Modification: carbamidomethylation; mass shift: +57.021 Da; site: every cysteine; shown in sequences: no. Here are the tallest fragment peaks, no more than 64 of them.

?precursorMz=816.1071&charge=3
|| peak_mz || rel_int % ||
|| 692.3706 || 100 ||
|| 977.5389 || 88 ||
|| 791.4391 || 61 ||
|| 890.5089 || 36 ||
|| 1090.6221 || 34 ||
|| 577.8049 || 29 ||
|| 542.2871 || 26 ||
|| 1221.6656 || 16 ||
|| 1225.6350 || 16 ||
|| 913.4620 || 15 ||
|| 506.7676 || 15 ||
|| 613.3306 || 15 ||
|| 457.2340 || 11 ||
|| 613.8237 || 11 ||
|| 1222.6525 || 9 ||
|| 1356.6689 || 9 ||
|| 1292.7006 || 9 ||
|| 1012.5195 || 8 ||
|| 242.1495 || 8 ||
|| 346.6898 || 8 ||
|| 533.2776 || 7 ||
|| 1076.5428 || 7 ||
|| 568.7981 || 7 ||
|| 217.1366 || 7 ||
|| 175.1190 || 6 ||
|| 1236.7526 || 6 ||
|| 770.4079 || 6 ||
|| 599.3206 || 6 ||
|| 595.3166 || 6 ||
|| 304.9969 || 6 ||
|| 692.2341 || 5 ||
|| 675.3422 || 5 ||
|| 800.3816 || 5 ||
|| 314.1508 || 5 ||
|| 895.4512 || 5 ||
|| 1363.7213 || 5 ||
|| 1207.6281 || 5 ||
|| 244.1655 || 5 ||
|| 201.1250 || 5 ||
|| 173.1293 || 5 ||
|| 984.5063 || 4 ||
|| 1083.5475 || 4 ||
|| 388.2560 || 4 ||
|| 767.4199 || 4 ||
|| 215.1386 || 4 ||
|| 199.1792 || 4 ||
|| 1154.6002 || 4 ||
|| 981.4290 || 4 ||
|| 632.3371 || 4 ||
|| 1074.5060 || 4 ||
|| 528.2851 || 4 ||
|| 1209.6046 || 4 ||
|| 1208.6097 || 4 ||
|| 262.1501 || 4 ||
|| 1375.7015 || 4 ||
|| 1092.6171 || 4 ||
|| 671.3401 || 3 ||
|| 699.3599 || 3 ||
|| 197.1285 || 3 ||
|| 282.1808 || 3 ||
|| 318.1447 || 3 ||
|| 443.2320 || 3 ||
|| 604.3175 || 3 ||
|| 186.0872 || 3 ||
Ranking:
1. ELKDEGAGLVAAAM[+15.9949]IAVVPGYISR (confidence 99%)
PTMs: oxidation on M14
Elemental formula: C108H180N28O34S
Theoretical neutral mass: 2445.2937 Da
Cleavages seen: 12 of 23
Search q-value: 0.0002
Neutral mass: 2445.299 Da
Residues the ladder does not order: E1-G8, M14-A16, G20-I22
Annotation:
y1+: 175.1190
y2+: 262.1501
y5+: 595.3166
y6+: 692.3706
y6++: 346.6898
y7+: 791.4391
y8+: 890.5089
y11+: 1221.6656
y12+: 1292.7006
y13+: 1363.7213
y15++: 767.4199
b8+: 800.3816
b9+: 913.4620
b9++: 457.2340
b10+: 1012.5195
b10++: 506.7676
b11++: 542.2871
b12+: 1154.6002
b12++: 577.8049
b13+: 1225.6350
b13++: 613.3306
y6-NH3+: 675.3422
b9-H2O+: 895.4512
b11-H2O++: 533.2776
b12-H2O++: 568.7981
b13-H2O+: 1207.6281
b13-NH3+: 1208.6097
b13-H2O++: 604.3175
a2+: 215.1386
int(IS-CO): 173.1293
int(GAG): 186.0872
int(VP): 197.1285
int(IS): 201.1250
int(AGL): 242.1495
int(PGY): 318.1447
b13-NH3+ isotope: 1209.6046

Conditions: The proteins underwent trypsin digestion. Acquisition details: instrument Q Exactive HF-X, fragmentation HCD.